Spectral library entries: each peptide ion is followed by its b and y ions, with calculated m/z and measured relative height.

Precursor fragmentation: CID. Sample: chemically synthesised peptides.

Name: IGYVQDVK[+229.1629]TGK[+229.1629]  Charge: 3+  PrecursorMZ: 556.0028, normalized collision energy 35
334.176(13) [b3]
376.276(10) [y1]
433.245(30) [b4]
446.305(62) [y4++]
495.839(47) [y5++]
534.345(46) [y3]
561.303(3) [b5]
566.832(12) [b8++]
617.382(100) [y7++]
645.866(5) [b10++]
666.916(38) [y8++]
676.330(6) [b6]
748.448(9) [y9++]
775.398(7) [b7]
776.959(14) [y10++]

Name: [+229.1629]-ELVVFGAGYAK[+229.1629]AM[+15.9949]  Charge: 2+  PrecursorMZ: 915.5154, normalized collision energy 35
359.213(24) [b1]
472.297(39) [b2]
571.365(77) [b3]
594.348(6) [y3]
665.385(8) [y4]
670.434(76) [b4]
797.474(95) [b11++]
817.502(50) [b5]
828.449(7) [y5]
832.992(100) [b12++]
874.524(45) [b6]
885.470(33) [y6]
945.561(30) [b7]
956.507(9) [y7]
1002.582(14) [b8]
1013.529(35) [y8]
1160.597(42) [y9]
1165.646(14) [b9]
1236.683(12) [b10]
1259.666(31) [y10]
1358.734(9) [y11]
1471.818(6) [y12]

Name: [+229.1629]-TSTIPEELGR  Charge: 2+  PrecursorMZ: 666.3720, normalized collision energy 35
232.140(2) [y2]
331.218(15) [b1]
345.224(45) [y3]
418.250(12) [b2]
457.751(4) [y8++]
474.267(52) [y4]
501.267(10) [y9++]
519.298(43) [b3]
603.310(2) [y5]
632.382(100) [b4]
700.362(64) [y6]
729.434(2) [b5]
813.446(14) [y7]
858.477(40) [b6]
914.494(14) [y8]
987.520(49) [b7]
1001.526(34) [y9]
1100.604(9) [b8]
1157.625(13) [b9]

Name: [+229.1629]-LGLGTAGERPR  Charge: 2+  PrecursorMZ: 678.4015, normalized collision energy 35
272.172(44) [y2]
343.254(30) [b1]
393.714(2) [y7++]
400.276(25) [b2]
428.273(52) [y3]
507.278(8) [y10++]
513.360(36) [b3]
542.819(51) [b9++]
557.315(5) [y4]
570.381(18) [b4]
591.346(38) [b10++]
614.337(25) [y5]
671.429(15) [b5]
685.374(8) [y6]
742.466(16) [b6]
786.422(10) [y7]
799.488(10) [b7]
843.443(26) [y8]
928.530(100) [b8]
956.527(8) [y9]
1013.549(26) [y10]
1084.631(41) [b9]
1181.684(18) [b10]

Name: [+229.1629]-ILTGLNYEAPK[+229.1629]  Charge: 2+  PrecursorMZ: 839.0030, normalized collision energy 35
343.254(33) [b1]
376.276(29) [y1]
456.338(35) [b2]
473.328(100) [y2]
544.366(39) [y3]
557.386(26) [b3]
614.407(23) [b4]
667.880(2) [y10++]
673.408(18) [y4]
727.492(30) [b5]
841.534(8) [b6]
950.514(30) [y6]
1004.598(18) [b7]
1063.599(10) [y7]
1120.620(29) [y8]
1133.640(61) [b8]
1204.677(73) [b9]
1221.668(29) [y9]
1301.730(2) [b10]
1334.752(31) [y10]

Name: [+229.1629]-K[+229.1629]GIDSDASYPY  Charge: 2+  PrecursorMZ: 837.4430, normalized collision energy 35
279.134(14) [y2]
442.197(4) [y3]
480.300(2) [b5++]
529.229(4) [y4]
537.813(60) [b6++]
573.332(11) [b7++]
587.428(3) [b1]
600.266(2) [y5]
616.848(58) [b8++]
644.450(11) [b2]
698.380(100) [b9++]
715.293(4) [y6]
746.906(15) [b10++]
757.534(18) [b3]
802.325(7) [y7]
872.561(12) [b4]
917.352(1) [y8]
959.593(2) [b5]
1074.620(8) [b6]
1087.458(1) [y10]
1145.657(5) [b7]
1232.689(10) [b8]
1395.752(25) [b9]

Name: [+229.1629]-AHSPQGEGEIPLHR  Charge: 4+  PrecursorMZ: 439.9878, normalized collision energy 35
175.119(3) [y1]
261.661(61) [y4++]
263.153(2) [b3++]
301.207(2) [b1]
312.178(10) [y2]
318.203(24) [y5++]
375.708(6) [b5++]
404.219(1) [b6++]
411.235(7) [y7++]
425.262(50) [y3]
468.740(11) [b7++]
475.756(2) [y8++]
486.248(1) [y13+++]
497.251(10) [b8++]
504.267(5) [y9++]
522.315(63) [y4]
525.298(7) [b3]
528.277(2) [b13+++]
561.773(100) [b9++]
616.823(5) [y11++]
618.315(47) [b10++]
635.399(1) [y5]

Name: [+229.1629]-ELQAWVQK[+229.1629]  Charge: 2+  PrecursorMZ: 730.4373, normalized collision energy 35
359.213(55) [b1]
376.276(43) [y1]
472.297(40) [b2]
504.334(74) [y2]
600.355(100) [b3]
603.403(87) [y3]
671.393(91) [b4]
789.482(98) [y4]
857.472(82) [b5]
860.519(91) [y5]
956.540(77) [b6]
988.578(63) [y6]
1084.599(39) [b7]
1101.662(67) [y7]

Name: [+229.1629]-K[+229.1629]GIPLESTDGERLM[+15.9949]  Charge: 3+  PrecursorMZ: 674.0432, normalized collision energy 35
294.218(3) [b1++]
322.728(26) [b2++]
379.270(90) [b3++]
427.797(3) [b4++]
435.238(3) [y3]
484.339(23) [b5++]
548.860(42) [b6++]
587.428(6) [b1]
592.376(16) [b7++]
621.302(35) [y5]
632.298(10) [y11++]
642.900(16) [b8++]
644.450(6) [b2]
700.414(100) [b9++]
728.924(3) [b10++]
736.329(6) [y6]
757.534(26) [b3]
793.445(16) [b11++]
837.377(6) [y7]
924.409(19) [y8]
1053.452(10) [y9]
1263.589(19) [y11]

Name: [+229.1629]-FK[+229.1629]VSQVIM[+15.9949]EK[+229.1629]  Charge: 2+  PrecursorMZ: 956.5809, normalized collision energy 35
376.276(79) [y1]
377.239(19) [b1]
505.318(33) [y2]
524.831(9) [b5++]
574.366(16) [b6++]
589.836(16) [y8++]
630.908(21) [b7++]
652.354(25) [y3]
704.425(4) [b8++]
734.497(82) [b2]
765.438(23) [y4]
768.465(11) [y9++]
768.947(20) [b9++]
833.565(74) [b3]
864.506(12) [y5]
920.597(17) [b4]
992.565(9) [y6]
1048.656(49) [b5]
1079.597(41) [y7]
1147.724(85) [b6]
1178.665(27) [y8]
1260.808(100) [b7]
1407.843(13) [b8]
1535.923(11) [y9]
1536.886(36) [b9]

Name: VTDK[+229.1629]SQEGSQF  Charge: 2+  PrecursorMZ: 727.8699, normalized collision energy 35
294.145(8) [y2]
316.150(1) [b3]
381.177(3) [y3]
438.198(6) [y4]
444.753(2) [b6++]
509.274(6) [b7++]
537.785(7) [b8++]
567.241(11) [y5]
570.298(3) [y8++]
581.301(13) [b9++]
627.812(30) [y9++]
645.330(100) [b10++]
673.408(18) [b4]
678.336(6) [y10++]
695.299(11) [y6]
760.440(8) [b5]
782.332(10) [y7]
888.499(27) [b6]
1017.541(39) [b7]
1074.563(13) [b8]
1139.589(2) [y8]
1161.595(27) [b9]
1254.616(2) [y9]

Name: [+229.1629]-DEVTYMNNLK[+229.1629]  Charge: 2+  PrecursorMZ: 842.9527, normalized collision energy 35
345.197(24) [b1]
376.276(100) [y1]
474.240(31) [b2]
489.360(66) [y2]
556.802(3) [y7++]
573.308(20) [b3]
603.403(12) [y3]
606.336(1) [y8++]
670.858(4) [y9++]
674.356(19) [b4]
717.446(22) [y4]
848.486(6) [y5]
968.460(16) [b6]
1011.549(30) [y6]
1082.503(12) [b7]
1112.597(31) [y7]
1196.546(10) [b8]
1211.666(9) [y8]
1309.630(23) [b9]
1340.708(36) [y9]

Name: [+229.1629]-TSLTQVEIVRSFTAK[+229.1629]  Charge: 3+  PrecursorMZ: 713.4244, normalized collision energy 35
331.218(12) [b1]
376.276(41) [y1]
418.250(16) [b2]
447.313(22) [y2]
469.785(6) [y6++]
519.319(7) [y7++]
531.334(21) [b3]
548.361(43) [y3]
575.861(100) [y8++]
632.382(16) [b4]
640.382(10) [y9++]
678.906(53) [b10++]
689.916(13) [y10++]
695.429(48) [y4]
722.422(4) [b11++]
753.946(10) [y11++]
760.440(40) [b5]
782.461(68) [y5]
795.956(8) [b12++]
804.470(31) [y12++]
846.480(14) [b13++]
859.509(24) [b6]
861.012(30) [y13++]
881.999(17) [b14++]
904.528(78) [y14++]
938.562(6) [y6]
988.551(58) [b7]
1037.630(2) [y7]
1101.635(14) [b8]
1150.715(3) [y8]
1200.704(6) [b9]
1279.757(4) [y9]
1356.805(1) [b10]
1378.826(1) [y10]
1607.932(2) [y12]